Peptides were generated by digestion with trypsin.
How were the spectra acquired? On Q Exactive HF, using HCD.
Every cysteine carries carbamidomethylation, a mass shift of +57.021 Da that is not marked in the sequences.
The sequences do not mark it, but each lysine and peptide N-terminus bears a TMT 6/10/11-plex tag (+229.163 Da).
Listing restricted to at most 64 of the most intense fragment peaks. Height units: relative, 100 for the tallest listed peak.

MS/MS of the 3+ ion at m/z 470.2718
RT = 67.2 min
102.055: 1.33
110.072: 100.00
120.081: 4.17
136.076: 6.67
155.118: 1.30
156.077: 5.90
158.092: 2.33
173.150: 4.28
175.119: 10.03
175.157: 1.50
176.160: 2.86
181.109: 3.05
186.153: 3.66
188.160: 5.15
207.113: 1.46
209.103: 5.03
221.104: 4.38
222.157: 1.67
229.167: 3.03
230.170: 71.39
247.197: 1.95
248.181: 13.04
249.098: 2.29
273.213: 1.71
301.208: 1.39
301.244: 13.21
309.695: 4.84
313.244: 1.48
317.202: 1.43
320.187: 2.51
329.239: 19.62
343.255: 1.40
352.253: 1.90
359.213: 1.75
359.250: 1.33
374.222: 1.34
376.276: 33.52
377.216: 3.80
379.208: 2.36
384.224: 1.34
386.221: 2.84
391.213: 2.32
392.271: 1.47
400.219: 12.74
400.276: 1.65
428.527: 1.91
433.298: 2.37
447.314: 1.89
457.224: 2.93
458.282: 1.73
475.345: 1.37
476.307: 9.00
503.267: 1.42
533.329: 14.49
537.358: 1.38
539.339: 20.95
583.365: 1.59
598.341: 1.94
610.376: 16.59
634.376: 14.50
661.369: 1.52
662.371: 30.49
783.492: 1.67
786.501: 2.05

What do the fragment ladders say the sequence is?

Precursor at m/z 470.2718 and 3+, hence neutral mass 1407.794 Da.

y ladder (C-terminus first), start = water + proton (19.018):
y1 376.276: +357.258 = K(+229.16)
y2 539.339: +163.063 = Y
y3 610.376: +71.037 = A
MH+ exceeds the last y ion by 798.42, corresponding to a gap of unknown composition

b series, reading in from the N-terminus, initial value a proton (1.007):
b1 329.239: +328.232 = V with the terminal +229.16
b2 476.307: +147.068 = F
b3 533.329: +57.022 = G
b4 662.371: +129.042 = E

Joining the ladders at b 662.371 and y 610.376: 137.06 = H

The matched peptide is VFGEHAYK, calculated mass 1407.792 Da.

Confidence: very high, 99%
Fragment annotation:
376.28	y1
539.34	y2
610.38	y3
374.22	y4^2+
329.24	b1
476.31	b2
533.33	b3
662.37	b4
400.22	b5^2+
359.25	y1-17
391.21	b5-18^2+
301.24	a1
634.38	a4
181.11	int HA-28
209.10	int HA
102.06	imm(E)
110.07	imm(H)
120.08	imm(F)
136.08	imm(Y)
230.17	intact tag